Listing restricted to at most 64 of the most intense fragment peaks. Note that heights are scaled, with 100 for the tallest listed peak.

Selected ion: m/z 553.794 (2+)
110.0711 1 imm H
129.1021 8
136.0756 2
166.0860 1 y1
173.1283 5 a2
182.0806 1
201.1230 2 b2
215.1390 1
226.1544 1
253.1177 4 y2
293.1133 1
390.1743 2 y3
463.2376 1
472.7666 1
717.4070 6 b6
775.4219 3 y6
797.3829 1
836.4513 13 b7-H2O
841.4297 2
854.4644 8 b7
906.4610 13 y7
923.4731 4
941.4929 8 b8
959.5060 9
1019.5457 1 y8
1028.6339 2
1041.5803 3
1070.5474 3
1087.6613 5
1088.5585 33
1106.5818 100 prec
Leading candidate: SLMTRKHSF
Match confidence: 0.99
Also possible: -
Modifications: none
Formula: C48H79N15O13S
Intensity explained: 69%
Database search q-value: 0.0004

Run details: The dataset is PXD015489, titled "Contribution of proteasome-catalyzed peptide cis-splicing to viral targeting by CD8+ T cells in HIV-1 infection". Species of origin: Homo sapiens. Data were acquired on peptides that had not been treated with a protease. These spectra were measured on Orbitrap Fusion Lumos.